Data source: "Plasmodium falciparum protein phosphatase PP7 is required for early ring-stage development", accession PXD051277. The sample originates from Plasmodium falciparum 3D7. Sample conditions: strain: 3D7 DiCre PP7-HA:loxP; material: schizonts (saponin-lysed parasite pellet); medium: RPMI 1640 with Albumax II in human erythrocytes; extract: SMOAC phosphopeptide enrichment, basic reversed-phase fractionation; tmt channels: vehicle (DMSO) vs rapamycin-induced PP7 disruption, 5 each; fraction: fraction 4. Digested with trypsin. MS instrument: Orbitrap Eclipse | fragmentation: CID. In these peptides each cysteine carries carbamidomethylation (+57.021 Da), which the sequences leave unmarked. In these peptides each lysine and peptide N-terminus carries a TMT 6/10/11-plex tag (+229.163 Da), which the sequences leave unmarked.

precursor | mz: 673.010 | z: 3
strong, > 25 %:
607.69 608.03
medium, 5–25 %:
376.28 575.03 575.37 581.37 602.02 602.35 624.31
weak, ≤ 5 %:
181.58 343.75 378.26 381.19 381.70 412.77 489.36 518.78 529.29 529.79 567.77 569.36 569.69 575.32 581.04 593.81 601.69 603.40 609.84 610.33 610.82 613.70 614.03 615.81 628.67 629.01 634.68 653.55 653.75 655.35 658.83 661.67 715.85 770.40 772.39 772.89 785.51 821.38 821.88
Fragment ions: 376.28 (y1); 624.31 (b6^2+); 603.40 (y3); 821.88 (b9^2+ M+1); 772.89 (b9-98^2+ M+1); 658.83 (b7-98^2+); 489.36 (y2); 821.38 (b9^2+); 518.78 (b5-98^2+); 772.39 (b9-98^2+); 715.85 (b8-98^2+); 770.40 (y4); 378.26 (b3-98^2+); 567.77 (b5^2+); 575.32 (b6-98^2+); 343.75 (b2^2+); 785.51 (y5-98)
What it could be: {"KVS(ph)S(ph)NLS(ph)NIK": "90%"}
Modified residues: phosphorylation on S3, phosphorylation on S4 and phosphorylation on S7
Elemental formula: C70[13C]12H147N17[15N]3O31P3
Matched intensity: 17%
Cleavages seen: 6 of 9
Protein: Protein CINCH (PF3D7_0407800, Q9U0K8)
Residues the ladder does not order: K1-V2, S3-N5